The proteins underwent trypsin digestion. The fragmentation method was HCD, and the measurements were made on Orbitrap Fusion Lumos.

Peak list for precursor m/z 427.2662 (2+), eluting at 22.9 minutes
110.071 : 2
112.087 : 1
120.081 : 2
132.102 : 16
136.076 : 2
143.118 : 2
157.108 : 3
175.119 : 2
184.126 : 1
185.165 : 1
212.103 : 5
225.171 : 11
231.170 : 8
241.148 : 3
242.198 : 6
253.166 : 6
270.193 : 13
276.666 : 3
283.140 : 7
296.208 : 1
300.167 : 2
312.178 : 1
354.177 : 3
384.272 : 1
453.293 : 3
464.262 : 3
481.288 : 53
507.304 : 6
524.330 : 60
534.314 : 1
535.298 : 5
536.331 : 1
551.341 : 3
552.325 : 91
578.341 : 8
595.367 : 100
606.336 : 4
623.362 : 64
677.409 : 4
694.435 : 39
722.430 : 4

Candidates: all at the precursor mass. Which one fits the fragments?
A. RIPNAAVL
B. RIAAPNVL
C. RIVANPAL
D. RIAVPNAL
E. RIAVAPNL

(A)

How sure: 99%
Fragment matches:
132.102,y1
231.170,y2
270.193,b2
481.288,b4
241.148,b4^2
552.325,b5
276.666,b5^2
623.362,b6
722.430,b7
253.166,b2-NH3
464.262,b4-NH3
534.314,b5-H2O
535.298,b5-NH3
606.336,b6-NH3
242.198,a2
453.293,a4
524.330,a5
595.367,a6
694.435,a7
212.103,internal PN
283.140,internal PNA
354.177,internal PNAA
112.087,immonium R-NH3